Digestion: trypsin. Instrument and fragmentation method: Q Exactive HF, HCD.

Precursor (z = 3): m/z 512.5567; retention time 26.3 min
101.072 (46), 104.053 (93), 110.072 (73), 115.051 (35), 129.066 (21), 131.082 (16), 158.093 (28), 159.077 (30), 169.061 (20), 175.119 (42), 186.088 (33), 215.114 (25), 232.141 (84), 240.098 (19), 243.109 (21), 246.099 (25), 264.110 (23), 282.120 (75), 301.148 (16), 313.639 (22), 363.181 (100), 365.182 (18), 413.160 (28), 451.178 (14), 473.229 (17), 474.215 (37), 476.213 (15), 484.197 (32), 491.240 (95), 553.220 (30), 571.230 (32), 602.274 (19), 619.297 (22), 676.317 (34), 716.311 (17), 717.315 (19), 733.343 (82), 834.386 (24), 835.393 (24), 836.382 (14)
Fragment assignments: none
Top candidate: no peptide assigned
Measured neutral mass: 1534.648 Da